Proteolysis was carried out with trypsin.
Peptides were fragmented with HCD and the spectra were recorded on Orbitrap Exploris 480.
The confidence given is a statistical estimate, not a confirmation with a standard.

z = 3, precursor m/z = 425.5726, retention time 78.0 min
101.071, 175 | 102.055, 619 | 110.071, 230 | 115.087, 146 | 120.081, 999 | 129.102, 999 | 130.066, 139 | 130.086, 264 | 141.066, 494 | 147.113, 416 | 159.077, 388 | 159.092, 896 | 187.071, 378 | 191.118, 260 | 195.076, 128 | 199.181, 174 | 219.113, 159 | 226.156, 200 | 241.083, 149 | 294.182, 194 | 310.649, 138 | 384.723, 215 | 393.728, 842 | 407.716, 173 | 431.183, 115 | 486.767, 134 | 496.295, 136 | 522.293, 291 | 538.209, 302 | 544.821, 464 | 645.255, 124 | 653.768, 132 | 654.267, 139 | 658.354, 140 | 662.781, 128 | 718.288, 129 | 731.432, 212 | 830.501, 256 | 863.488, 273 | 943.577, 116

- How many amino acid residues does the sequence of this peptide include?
  Residue count: 11.

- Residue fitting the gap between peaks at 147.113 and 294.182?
  It works out to 147.069, which fits phenylalanine (F) (residue mass 147.068).

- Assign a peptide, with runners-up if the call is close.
  ADPKEIVDLFK
Confidence: near certain

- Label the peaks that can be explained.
  immonium E 102.055
immonium F 120.081
y(1)-18 129.102
y(1)-17 130.086
y(1) 147.113
a(2) 159.077
b(2) 187.071
y(2) 294.182
y(8)^2 496.295
y(4) 522.293
y(9)^2 544.821
y(7) 863.488

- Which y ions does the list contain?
  y1, y2, y4, y7, y8 and y9.